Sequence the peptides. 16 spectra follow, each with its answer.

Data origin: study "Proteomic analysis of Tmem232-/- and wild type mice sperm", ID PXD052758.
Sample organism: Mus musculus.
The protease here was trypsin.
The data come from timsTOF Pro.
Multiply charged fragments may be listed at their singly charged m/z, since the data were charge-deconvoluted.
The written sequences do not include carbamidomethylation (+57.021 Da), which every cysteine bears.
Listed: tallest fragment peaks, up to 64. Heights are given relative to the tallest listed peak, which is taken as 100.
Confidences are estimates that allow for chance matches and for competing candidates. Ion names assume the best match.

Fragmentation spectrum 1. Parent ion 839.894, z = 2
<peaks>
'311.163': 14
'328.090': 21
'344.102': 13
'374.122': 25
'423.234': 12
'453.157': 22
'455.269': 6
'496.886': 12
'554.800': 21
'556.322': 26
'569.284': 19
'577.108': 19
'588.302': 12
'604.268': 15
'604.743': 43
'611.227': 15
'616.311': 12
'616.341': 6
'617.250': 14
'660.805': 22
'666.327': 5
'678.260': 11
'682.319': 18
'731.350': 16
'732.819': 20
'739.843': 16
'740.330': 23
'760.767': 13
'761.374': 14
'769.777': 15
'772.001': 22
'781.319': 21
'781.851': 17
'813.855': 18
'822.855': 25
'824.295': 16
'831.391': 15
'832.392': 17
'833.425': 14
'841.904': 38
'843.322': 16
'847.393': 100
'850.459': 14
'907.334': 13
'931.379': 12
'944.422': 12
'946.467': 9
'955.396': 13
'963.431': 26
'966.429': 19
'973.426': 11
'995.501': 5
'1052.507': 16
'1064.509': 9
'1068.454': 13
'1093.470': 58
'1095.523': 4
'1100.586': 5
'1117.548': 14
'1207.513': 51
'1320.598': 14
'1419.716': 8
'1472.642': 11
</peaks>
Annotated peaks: b6-NH3 569.28, y11^2 604.27, y5 616.31, y12^2 660.81, y14^2 739.84, y15-NH3^2 781.85, prec-NH3^2 831.39, b8 832.39, y8 847.39, y9-H2O 944.42, y10 1093.47, y11 1207.51, y12 1320.60
Proposed sequence: VTGTLNMDSGSQNQAR [0.90]
Formula: C65H111N23O27S
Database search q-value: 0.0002
Source protein: SPATA31 subfamily H member 1 (Spata31h1, A0A1W2P6U8)
Organism: Mus musculus
Stretches of unproven order: V1-T2, G3-T4, M7-D8, S9-S11, Q12-R16

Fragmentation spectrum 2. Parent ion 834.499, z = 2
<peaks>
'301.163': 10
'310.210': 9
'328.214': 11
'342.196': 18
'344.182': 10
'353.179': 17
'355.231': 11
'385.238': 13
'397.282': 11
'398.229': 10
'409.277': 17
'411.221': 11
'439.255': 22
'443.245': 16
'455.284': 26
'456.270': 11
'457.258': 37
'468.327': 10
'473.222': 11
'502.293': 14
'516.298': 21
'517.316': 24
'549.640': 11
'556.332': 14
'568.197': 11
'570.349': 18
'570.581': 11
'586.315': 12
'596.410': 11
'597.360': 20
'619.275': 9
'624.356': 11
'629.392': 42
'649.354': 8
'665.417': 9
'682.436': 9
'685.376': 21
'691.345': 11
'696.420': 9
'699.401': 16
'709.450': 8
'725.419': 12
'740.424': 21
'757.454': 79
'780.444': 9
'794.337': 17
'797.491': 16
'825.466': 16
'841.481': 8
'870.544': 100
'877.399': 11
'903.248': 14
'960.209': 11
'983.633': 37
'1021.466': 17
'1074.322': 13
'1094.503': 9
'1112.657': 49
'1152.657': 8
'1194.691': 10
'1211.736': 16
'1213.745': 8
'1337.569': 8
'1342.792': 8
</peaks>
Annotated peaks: b3-H2O 310.21, TLE internal 344.18, LLQ internal 355.23, b4-H2O 439.26, TLEV internal 443.25, VELL internal 455.28, b4 457.26, b5 556.33, y10-H2O^2 597.36, y5 629.39, b6 685.38, y6-NH3 740.42, y6 757.45, b7-H2O 780.44, y7 870.54, y8 983.63, y9 1112.66, y10-NH3 1194.69, y10 1211.74
Proposed sequence: LTLEVELLQLQIQK [0.90]
Formula: C76H134N18O23
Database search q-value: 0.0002
Stretches of unproven order: L1-E4, L10-K14

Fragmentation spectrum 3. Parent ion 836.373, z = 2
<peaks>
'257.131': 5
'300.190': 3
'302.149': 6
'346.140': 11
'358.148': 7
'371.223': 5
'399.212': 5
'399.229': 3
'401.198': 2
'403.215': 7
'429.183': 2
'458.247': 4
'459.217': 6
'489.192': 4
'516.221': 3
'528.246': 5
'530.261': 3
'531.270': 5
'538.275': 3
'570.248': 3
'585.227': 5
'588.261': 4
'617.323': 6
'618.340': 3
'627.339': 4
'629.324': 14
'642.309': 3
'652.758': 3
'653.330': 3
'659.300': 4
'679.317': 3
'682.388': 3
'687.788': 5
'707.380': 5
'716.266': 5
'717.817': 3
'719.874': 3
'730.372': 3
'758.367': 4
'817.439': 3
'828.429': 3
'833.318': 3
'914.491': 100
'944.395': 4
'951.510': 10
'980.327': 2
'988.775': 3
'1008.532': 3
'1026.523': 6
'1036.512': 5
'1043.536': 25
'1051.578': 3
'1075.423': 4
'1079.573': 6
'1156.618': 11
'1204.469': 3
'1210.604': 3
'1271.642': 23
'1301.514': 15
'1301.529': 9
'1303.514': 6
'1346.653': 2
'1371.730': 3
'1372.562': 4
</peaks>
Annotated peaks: b3 300.19, b4 371.22, y4 585.23, y5 716.27, y7 944.40, y8 1075.42, y9 1204.47, y10 1301.51, y11 1372.56
Proposed sequence: LSVAPEMDIMDYCK [0.90]
Formula: C71H114N16O24S3
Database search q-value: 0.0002
Source protein: Ubiquitin thioesterase otulin (Otulin, Q3UCV8)
Organism: Mus musculus
Stretches of unproven order: L1-V3, D8-I9, D11-K14

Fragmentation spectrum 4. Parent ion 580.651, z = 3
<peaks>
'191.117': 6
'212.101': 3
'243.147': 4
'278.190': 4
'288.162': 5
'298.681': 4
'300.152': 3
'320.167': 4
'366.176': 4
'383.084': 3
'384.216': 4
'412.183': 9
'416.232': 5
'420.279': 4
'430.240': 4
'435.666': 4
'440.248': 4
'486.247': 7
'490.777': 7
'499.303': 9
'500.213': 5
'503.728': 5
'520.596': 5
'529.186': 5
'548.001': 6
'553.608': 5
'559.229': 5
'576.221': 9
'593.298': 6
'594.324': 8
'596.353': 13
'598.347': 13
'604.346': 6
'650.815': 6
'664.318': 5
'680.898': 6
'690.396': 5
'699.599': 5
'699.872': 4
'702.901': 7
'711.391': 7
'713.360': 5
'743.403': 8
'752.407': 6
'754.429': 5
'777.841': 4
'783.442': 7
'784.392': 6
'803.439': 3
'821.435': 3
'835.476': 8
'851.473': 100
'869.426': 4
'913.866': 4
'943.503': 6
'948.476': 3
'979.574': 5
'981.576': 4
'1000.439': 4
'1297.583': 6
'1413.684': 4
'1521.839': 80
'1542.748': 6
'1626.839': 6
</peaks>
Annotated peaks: a2 191.12, y6^2 298.68, y5 499.30, y6 596.35, y12^2 604.35, y8 754.43, y9 851.47, y10 979.57, y16 1521.84
Proposed sequence: AFGSGIDIKPGTPPIGGR [0.90]
Formula: C78H126N22O23
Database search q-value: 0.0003
Source protein: Protein PRRC2C (Prrc2c, Q3TLH4)
Organism: Mus musculus
Stretches of unproven order: A1-F2, G3-I6, D7-I8, G11-T12, P14-R18

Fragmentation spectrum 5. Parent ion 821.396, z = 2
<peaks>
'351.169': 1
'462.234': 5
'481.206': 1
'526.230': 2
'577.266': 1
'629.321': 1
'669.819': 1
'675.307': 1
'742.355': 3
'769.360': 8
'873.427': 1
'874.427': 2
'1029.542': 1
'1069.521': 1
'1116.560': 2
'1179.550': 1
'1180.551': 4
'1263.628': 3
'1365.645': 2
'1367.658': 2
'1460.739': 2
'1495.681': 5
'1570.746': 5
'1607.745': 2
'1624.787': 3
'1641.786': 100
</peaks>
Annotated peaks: y3 462.23, b5 526.23, b11-NH3^2 675.31, y11^2 742.36, b7 769.36, y6 873.43, y7 1029.54, y8 1116.56, b10 1180.55, y9 1263.63, b12 1495.68, y12 1570.75, prec 1641.79
Proposed sequence: ASGYFSRPWQWEK [0.99]
Formula: C78H104N20O20
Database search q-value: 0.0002
Source protein: Serine hydrolase RBBP9 (Rbbp9, O88851)
Organism: Mus musculus
Stretches of unproven order: G3-Y4, P8-Q10, W11-E12

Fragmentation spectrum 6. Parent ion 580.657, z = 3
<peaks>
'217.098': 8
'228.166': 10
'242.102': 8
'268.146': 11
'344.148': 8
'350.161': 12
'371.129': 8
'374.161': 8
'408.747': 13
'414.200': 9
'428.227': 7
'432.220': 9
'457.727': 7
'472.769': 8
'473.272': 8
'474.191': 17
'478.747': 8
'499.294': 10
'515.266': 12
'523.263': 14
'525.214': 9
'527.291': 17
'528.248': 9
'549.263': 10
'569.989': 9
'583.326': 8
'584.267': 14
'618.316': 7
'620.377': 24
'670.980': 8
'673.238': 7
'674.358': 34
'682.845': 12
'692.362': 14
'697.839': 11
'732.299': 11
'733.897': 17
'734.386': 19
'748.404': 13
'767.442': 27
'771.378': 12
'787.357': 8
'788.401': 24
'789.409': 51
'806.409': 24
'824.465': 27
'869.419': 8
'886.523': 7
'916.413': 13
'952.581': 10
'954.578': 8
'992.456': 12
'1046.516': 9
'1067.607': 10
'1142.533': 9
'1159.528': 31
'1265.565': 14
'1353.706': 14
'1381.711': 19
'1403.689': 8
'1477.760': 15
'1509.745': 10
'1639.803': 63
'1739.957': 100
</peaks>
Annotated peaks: b9-NH3^2 478.75, a5 499.29, b5 527.29, y6 620.38, b6 674.36, b13-NH3^2 682.85, y7 767.44, b7-NH3 771.38, b7 788.40, y8 824.47, a13 1353.71, b13 1381.71, b14-NH3 1477.76, prec 1739.96
Proposed sequence: AARDIFNKGFGFGLVK [0.90]
Formula: C82H126N22O20
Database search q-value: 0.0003
Source protein: Non-selective voltage-gated ion channel VDAC2 (Vdac2, Q60930)
Organism: Mus musculus
Stretches of unproven order: A1-I5, G11-G13, L14-K16

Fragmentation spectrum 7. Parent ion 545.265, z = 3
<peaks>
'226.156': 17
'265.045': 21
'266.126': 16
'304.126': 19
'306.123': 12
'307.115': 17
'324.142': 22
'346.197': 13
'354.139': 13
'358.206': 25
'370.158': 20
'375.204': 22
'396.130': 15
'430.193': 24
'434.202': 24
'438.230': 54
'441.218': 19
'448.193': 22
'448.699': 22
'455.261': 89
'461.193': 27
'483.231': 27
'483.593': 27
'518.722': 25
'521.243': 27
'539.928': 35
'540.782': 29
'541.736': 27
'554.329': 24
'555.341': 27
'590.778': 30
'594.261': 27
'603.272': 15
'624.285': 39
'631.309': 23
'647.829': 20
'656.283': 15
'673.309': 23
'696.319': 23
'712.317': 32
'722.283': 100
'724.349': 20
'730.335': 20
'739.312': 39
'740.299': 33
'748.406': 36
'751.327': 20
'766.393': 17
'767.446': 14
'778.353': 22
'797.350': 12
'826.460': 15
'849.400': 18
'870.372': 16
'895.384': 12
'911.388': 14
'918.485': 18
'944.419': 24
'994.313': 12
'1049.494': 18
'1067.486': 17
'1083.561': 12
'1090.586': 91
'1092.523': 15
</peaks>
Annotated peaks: b2 324.14, y6^2 346.20, y3 358.21, b6^2 370.16, y4-NH3 438.23, y4 455.26, y5 554.33, b5 624.29, b6-NH3 722.28, y13^2 724.35, b6 739.31, y7 748.41
Proposed sequence: WHQTADFGHVPNPK [0.99]
Formula: C75H104N22O20
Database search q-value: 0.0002
Source protein: Sialate O-acetylesterase (Siae, P70665)
Organism: Mus musculus
Stretches of unproven order: Q3-A5, N12-K14

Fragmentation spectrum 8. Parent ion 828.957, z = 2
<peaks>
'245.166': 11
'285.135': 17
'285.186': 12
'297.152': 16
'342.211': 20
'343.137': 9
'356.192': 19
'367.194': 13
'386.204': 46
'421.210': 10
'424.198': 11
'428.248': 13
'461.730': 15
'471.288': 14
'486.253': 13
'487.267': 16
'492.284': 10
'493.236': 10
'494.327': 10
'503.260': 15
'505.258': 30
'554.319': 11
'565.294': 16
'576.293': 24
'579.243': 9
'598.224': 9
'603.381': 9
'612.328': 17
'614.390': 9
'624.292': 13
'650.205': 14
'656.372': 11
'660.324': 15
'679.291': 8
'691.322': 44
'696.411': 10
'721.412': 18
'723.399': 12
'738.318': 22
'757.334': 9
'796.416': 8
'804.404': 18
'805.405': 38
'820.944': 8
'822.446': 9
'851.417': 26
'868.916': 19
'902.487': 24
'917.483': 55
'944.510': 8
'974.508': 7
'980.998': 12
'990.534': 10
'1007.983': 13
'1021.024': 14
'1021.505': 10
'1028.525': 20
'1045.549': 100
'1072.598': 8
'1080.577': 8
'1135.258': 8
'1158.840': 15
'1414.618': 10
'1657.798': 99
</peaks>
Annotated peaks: b3-H2O 297.15, b4 386.20, y4 505.26, y5 576.29, y6 691.32, y13^2 721.41, b7-NH3 723.40, y7 804.40, y8 917.48, y9-NH3 1028.53, y9 1045.55
Proposed sequence: NTVALLQLLDAGCLR [0.99]
Formula: C71H125N21O22S
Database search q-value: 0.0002
Source protein: Leucine-rich repeat-containing protein 14 (Lrrc14, Q8VC16)
Organism: Mus musculus
Stretches of unproven order: N1-T2, V3-A4, G12-R15

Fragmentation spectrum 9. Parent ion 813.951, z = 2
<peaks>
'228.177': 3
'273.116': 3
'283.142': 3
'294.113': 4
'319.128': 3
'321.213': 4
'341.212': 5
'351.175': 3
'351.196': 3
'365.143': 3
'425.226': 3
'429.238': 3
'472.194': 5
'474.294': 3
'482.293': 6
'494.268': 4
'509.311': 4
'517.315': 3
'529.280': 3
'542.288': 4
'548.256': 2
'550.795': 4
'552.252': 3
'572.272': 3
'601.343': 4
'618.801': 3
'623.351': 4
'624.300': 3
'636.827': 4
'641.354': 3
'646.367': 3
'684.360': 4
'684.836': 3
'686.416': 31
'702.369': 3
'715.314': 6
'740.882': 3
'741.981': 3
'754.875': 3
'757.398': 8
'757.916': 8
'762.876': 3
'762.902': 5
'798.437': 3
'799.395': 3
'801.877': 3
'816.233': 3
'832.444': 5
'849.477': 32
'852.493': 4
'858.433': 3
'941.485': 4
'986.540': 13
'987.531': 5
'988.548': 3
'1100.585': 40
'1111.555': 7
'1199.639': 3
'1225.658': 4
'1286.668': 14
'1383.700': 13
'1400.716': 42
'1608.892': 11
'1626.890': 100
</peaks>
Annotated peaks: y2-NH3 273.12, b3 341.21, VNH internal 351.18, b5-H2O 509.31, y9-NH3^2 542.29, y9^2 550.80, b6-H2O 623.35, b6 641.35, y6 686.42, y13^2 757.40, y7-NH3 832.44, y7 849.48, b8 941.49, y8 986.54, y9 1100.59, y10 1199.64, y11 1286.67, y12-NH3 1383.70, y12 1400.72, prec 1626.89
Proposed sequence: LINSVNHYGLLIDR [0.99]
Formula: C73H119N21O21
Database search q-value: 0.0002
Source protein: Cytosolic 5'-nucleotidase 1B (Nt5c1b, Q91YE9)
Organism: Mus musculus
Stretches of unproven order: G9-R14

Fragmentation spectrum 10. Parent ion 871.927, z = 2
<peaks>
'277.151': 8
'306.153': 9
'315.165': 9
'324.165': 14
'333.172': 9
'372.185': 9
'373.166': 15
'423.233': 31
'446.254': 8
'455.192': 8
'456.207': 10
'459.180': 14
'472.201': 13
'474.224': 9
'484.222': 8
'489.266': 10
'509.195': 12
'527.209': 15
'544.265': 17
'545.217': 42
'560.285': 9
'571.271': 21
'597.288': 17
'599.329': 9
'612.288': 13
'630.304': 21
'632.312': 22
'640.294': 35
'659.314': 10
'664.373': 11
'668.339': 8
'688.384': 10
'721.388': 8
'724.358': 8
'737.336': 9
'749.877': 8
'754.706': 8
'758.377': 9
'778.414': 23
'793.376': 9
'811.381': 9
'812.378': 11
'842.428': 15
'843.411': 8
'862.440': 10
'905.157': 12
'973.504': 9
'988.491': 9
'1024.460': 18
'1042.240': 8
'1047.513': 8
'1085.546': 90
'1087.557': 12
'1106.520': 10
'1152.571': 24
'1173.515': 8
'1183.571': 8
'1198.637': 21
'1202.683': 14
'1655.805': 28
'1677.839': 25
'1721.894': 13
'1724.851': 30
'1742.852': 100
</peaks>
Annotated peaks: y3-H2O 372.19, y3-NH3 373.17, y4 489.27, b6-H2O 527.21, b6 545.22, PSASDL internal 571.27, PQEEL internal 597.29, b7-H2O 640.29, y7-H2O 842.43, y7-NH3 843.41, y8 988.49, y9 1085.55, y10 1198.64, y15 1655.81
Proposed sequence: SPSASDLPQEELVDQK [0.90]
Formula: C73H119N19O30
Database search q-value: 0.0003
Source protein: Complement factor I (Cfi, Q61129)
Organism: Mus musculus
Stretches of unproven order: P2-D6, Q9-L12, V13-K16

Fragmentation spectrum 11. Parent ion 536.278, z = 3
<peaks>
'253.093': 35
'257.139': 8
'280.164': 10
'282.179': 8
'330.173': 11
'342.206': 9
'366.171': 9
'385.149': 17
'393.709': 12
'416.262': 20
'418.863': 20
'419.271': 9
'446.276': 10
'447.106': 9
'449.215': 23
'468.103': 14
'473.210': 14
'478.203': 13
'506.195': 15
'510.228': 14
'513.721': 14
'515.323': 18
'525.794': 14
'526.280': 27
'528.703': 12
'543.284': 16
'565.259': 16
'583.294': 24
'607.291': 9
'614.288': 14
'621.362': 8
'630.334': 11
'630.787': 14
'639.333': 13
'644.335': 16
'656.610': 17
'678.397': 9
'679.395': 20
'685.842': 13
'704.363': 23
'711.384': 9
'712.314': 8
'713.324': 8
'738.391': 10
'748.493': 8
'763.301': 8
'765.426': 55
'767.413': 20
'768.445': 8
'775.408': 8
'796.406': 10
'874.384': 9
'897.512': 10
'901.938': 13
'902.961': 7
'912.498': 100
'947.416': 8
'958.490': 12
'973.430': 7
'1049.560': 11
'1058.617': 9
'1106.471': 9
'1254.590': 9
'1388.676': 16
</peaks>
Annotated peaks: y3 416.26, y4 515.32, y10-H2O^2 630.33, y10^2 639.33, y5 678.40, y6 765.43, y7 912.50, y8 1049.56, y11-H2O 1388.68
Proposed sequence: SLELDHFSYVQLR [0.99]
Formula: C73H111N19O22
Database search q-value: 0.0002
Source protein: Calmin (Clmn, Q8C5W0)
Organism: Mus musculus
Stretches of unproven order: S1-E3, L4-D5, Q11-R13

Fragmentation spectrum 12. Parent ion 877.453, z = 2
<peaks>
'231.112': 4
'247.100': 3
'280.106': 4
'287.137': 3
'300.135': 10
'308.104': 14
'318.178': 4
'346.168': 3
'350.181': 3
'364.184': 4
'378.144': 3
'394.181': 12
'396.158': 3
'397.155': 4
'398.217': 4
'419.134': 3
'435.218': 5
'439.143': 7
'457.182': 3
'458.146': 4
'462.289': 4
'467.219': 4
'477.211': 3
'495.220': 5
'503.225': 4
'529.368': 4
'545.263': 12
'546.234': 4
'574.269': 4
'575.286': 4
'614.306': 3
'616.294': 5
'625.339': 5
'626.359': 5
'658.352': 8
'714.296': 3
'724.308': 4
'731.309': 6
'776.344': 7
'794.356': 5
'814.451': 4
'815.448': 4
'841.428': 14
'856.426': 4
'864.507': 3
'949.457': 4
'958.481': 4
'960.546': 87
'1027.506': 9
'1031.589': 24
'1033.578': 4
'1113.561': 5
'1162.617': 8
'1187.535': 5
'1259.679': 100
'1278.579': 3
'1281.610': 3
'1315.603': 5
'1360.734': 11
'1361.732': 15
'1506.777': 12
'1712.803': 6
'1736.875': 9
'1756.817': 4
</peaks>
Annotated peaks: b2 231.11, PMA internal 300.14, MYT-H2O internal 378.14, b3 394.18, MYT internal 396.16, b4-H2O 477.21, b4 495.22, y5 529.37, b5-H2O 574.27, PGNYLI internal 658.35, b7-H2O 776.34, b7 794.36, y9 960.55, y10 1031.59, y11 1162.62, y12 1259.68, y13 1360.73, y13 13C 1361.73, y14-NH3 1506.78
Proposed sequence: VMYTPMAPGNYLIGVK [0.90]
Formula: C81H128N18O21S2
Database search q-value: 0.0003
Source protein: Filamin-B (Flnb, Q80X90)
Organism: Mus musculus
Stretches of unproven order: V1-M2, P8-Y11, L12-K16

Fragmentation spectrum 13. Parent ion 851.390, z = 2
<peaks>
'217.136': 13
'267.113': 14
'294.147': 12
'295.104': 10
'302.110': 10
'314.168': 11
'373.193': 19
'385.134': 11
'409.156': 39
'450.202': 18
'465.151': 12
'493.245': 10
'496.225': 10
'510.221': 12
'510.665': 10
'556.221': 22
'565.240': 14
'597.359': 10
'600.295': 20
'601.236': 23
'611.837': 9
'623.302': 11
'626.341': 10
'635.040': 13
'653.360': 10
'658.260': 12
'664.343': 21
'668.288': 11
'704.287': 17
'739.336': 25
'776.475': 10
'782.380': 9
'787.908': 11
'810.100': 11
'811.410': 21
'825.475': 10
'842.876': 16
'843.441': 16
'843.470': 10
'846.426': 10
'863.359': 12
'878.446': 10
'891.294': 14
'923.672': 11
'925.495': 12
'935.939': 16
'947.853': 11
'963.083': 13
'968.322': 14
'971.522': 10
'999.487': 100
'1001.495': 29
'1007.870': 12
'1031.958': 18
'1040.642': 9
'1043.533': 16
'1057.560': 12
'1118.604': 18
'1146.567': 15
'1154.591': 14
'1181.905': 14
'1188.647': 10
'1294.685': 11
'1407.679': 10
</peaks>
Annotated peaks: a2 267.11, b3 409.16, b4 556.22, y6 664.34, y7 811.41, prec-NH3^2 842.88, y9 999.49, y10 1146.57, y12 1407.68
Proposed sequence: MYNFFSTFITSGMR [0.90]
Formula: C78H112N18O21S2
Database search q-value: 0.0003
Source protein: Phospholipid transfer protein (Pltp, P55065)
Organism: Mus musculus
Stretches of unproven order: M1-Y2, S6-T7, I9-R14

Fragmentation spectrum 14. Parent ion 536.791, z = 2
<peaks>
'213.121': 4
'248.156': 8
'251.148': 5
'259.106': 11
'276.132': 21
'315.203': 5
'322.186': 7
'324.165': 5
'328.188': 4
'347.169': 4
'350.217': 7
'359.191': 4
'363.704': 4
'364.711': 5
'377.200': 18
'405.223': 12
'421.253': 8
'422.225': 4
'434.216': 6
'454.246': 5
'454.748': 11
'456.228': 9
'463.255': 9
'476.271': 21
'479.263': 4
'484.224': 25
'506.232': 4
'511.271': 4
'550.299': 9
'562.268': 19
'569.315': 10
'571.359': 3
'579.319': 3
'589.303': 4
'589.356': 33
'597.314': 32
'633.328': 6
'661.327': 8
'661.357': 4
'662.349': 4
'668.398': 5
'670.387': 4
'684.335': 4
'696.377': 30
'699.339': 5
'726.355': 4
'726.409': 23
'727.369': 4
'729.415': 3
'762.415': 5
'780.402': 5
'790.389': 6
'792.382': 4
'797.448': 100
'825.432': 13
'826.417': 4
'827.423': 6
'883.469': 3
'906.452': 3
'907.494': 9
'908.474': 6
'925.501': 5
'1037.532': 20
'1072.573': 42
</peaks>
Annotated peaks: y2 248.16, HL internal 251.15, b2-NH3 259.11, b2 276.13, AHL internal 322.19, b3 347.17, HLV internal 350.22, y3-H2O 359.19, y6^2 363.70, y3 377.20, AHLV internal 421.25, y8-H2O^2 454.25, y8-NH3^2 454.75, a4 456.23, y8^2 463.26, y4 476.27, b4 484.22, a5 569.32, y5 589.36, b5 597.31, b6 696.38, y6 726.41, y7 797.45, b7 825.43, y8-H2O 907.49, b8-H2O 908.47, y8 925.50, prec 1072.57
Proposed sequence: FQAHLVETK [0.99]
Formula: C49H77N13O14
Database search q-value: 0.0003
Stretches of unproven order: T8-K9

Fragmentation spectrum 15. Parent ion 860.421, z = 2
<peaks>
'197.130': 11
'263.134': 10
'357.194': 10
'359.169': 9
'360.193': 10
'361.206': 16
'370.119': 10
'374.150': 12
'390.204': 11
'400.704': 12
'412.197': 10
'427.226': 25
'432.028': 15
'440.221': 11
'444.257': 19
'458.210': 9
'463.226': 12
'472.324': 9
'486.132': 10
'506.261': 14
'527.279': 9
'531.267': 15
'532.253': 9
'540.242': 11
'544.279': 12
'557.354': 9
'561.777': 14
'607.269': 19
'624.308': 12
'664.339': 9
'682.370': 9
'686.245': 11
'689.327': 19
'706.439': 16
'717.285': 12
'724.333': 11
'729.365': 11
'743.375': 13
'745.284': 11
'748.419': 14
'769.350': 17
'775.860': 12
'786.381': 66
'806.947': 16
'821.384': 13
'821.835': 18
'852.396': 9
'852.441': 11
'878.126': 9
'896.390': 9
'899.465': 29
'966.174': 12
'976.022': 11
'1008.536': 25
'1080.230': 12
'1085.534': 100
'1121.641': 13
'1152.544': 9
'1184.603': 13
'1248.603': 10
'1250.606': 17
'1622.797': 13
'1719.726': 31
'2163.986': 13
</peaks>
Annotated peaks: b2-H2O 197.13, y5 689.33, y6-NH3 769.35, y6 786.38, b7 821.38, y7 899.47, y9 1085.53, y10 1248.60
Proposed sequence: LTAWYGELPYTYSR [0.90]
Formula: C82H114N18O23
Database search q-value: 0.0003
Source protein: Alpha-ketoglutarate-dependent dioxygenase alkB homolog 3 (Alkbh3, Q8K1E6)
Organism: Mus musculus
Stretches of unproven order: L1-W4, G6-E7, Y10-R14

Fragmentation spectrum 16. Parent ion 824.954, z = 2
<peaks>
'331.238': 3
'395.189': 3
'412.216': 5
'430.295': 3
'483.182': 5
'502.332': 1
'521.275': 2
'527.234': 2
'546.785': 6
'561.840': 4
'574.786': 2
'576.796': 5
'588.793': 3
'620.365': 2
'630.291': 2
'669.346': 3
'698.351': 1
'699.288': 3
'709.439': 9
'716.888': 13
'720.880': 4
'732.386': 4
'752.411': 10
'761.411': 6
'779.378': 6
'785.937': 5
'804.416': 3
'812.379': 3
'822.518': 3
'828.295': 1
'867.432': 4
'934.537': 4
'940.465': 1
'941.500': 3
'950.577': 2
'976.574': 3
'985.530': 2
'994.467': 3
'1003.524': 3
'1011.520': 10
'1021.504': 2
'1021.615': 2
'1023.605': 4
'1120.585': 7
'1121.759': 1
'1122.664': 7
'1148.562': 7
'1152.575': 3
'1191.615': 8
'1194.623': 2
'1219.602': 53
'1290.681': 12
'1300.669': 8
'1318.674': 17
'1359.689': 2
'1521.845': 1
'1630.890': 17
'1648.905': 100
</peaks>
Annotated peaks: y3 331.24, b4-NH3 395.19, b4 412.22, y4 430.30, y11^2 561.84, b11^2 574.79, y7 709.44, y14^2 732.39, y8 822.52, b9 940.47, y9 950.58, b10-NH3 994.47, b10 1011.52, y10 1021.62, y11 1122.66, b11 1148.56, a12 1191.62, b12 1219.60, a13 1290.68, b13-H2O 1300.67, b13 1318.67, prec 1648.91
Proposed sequence: KGPEDTAQLAHAVLAK [0.99]
Formula: C72H121N21O23
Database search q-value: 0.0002
Source protein: Syntaxin-binding protein 2 (Stxbp2, Q64324)
Organism: Mus musculus
Stretches of unproven order: K1-G2, P3-E4, L14-K16